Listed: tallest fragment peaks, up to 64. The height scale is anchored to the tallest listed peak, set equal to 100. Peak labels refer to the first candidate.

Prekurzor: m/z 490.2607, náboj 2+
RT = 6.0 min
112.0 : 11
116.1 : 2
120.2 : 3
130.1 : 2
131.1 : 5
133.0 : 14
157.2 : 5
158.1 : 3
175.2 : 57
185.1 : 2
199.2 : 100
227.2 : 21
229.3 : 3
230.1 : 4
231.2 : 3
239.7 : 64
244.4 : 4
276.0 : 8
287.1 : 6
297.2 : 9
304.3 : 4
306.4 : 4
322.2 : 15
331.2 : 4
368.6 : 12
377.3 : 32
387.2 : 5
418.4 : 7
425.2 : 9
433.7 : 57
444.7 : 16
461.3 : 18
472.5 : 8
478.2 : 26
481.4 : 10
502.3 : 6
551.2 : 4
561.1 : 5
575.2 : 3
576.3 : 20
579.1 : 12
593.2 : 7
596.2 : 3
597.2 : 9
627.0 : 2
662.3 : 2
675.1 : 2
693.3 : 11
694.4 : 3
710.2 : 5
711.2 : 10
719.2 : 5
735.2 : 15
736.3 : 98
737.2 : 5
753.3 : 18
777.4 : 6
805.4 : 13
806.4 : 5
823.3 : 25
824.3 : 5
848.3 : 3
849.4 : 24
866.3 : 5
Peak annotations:
- y1, 175.2
- y2, 331.2
- y3, 478.2
- y4, 593.2
- y4²⁺, 297.2
- y5, 753.3
- y5²⁺, 377.3
- y6, 866.3
- y6²⁺, 433.7
- b2, 227.2
- b3, 387.2
- b4, 502.3
- b6, 805.4
- y1-H2O, 157.2
- y3-NH3, 461.3
- y4-H2O, 575.2
- y4-NH3, 576.3
- y5-H2O, 735.2
- y5-NH3, 736.3
- y6-H2O, 848.3
- y6-NH3, 849.4
- a2, 199.2
- a6, 777.4
- precursor-H2O²⁺, 481.4
- imm(F), 120.2
- y5-NH3 iso1, 737.2
- b6 iso1, 806.4
Best hit: LLC[+57.0215]DFRR 99%
Modifications: carbamidomethylation on C3; Calculated mass: 978.5069 Da; Precursor mass error: -0.1 ppm; Share of listed intensity explained: 65%; Backbone bonds with an ion: 6 of 6; Measured neutral mass: 978.507 Da; Order not fixed by the main ion series: none

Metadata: Spectral libraries for DIA and PRM assays of viral proteins were also generated. Protease used: trypsin. Instrument: Orbitrap Fusion Lumos. Fragments were measured at unit resolution, so match them within 0.5 m/z.